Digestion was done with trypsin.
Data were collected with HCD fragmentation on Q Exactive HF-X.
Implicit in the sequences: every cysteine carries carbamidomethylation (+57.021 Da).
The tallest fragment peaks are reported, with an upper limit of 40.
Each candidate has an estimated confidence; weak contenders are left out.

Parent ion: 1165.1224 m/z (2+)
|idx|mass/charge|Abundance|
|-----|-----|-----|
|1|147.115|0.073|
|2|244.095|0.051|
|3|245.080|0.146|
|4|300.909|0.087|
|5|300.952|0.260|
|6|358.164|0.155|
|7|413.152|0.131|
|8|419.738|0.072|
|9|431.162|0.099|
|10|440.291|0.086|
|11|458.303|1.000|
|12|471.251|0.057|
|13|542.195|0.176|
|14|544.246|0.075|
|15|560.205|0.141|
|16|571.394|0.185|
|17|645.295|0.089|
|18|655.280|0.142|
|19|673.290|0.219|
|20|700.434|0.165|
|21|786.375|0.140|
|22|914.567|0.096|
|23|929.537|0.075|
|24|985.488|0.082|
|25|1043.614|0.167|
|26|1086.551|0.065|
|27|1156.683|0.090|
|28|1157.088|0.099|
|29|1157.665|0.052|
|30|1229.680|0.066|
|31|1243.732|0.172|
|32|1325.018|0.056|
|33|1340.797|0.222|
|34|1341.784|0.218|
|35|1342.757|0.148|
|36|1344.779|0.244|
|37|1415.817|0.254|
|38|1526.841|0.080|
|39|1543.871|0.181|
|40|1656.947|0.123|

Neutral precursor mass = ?
In daltons, 2328.230, from (m/z − 1.00728) × 2.

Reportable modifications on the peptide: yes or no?
No, nothing to report.

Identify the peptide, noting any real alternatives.
EWDELLQATSLETIEIPTLK [probable]

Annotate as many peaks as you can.
| m/z | ion |
|---|---|
| 147.115 | y1 |
| 245.080 | internal DE |
| 358.164 | internal DEL |
| 413.152 | b3-H2O |
| 431.162 | b3 |
| 440.291 | y4-H2O |
| 458.303 | y4 |
| 471.251 | internal DELL |
| 542.195 | b4-H2O |
| 544.246 | internal WDEL |
| 560.205 | b4 |
| 571.394 | y5 |
| 645.295 | a5 |
| 655.280 | b5-H2O |
| 673.290 | b5 |
| 700.434 | y6 |
| 786.375 | b6 |
| 914.567 | y8 |
| 1043.614 | y9 |
| 1243.732 | y11 |
| 1344.779 | y12 |
| 1415.817 | y13 |
| 1526.841 | y14-NH3 |
| 1543.871 | y14 |
| 1656.947 | y15 |

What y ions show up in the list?
y1, y4, y5, y6, y8, y9, y11, y12, y13, y14 and y15.